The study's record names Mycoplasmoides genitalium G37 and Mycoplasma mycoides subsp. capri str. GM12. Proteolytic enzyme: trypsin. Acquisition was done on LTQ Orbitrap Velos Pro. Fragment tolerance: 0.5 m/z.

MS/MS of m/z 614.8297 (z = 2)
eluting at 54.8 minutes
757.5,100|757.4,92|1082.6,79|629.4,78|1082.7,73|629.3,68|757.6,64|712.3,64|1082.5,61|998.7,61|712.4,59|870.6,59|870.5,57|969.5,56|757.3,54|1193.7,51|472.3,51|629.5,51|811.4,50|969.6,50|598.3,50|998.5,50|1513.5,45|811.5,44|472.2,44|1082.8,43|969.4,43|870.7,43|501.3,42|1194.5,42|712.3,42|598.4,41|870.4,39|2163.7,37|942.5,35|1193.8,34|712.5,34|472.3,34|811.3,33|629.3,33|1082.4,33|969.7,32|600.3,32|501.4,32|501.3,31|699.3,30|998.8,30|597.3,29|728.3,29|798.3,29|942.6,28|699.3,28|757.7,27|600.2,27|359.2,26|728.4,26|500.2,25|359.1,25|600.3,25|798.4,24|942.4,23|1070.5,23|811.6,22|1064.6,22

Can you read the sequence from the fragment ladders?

The 2+ precursor at m/z 614.8297 corresponds to a neutral mass of 1227.645 Da.

In the y series, reading runs from the C-terminus and begins at water plus a proton (19.018):
y? 501.3: +482.3 = a gap, not read here
y? 629.4: +128.1 = K/Q
y? 757.5: +128.1 = K/Q
y? 870.6: +113.1 = L/I
y? 998.7: +128.1 = K/Q
Remaining mass between the last y ion and MH+: 230.0 = a gap (could be D + D, or E + T, or M + V, in either order)

Start at 1.007 (a proton) and follow the b series from the N-terminus:
b? 359.2: +358.2 = a gap, not read here
b? 472.3: +113.1 = L/I
b? 600.3: +128.0 = K/Q
b? 728.3: +128.0 = K/Q
b? 969.5: +241.2 = a gap (could be K/Q + L/I, in either order)
b? 1082.6: +113.1 = L/I
Last b -> MH+ - H2O (whole peptide): 128.0 = K/Q

Result: {230.0}(K/Q)L(K/Q)(K/Q){241.2}L(K/Q), incomplete where a mass is shown. L = Leu or Ile.

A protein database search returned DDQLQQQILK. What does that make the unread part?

230.0: DD, 230.054 by calculation
241.2: QI, 241.143 by calculation
The whole peptide comes to 1227.646 Da, against 1227.645 measured.

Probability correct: 99%
Assignments: 501.3 -> y4, 629.4 -> y5, 757.5 -> y6, 870.6 -> y7, 998.7 -> y8, 500.2 -> y8 2+, 359.2 -> b3, 472.3 -> b4, 600.3 -> b5, 728.3 -> b6, 969.5 -> b8, 1082.6 -> b9, 1064.6 -> b9-H2O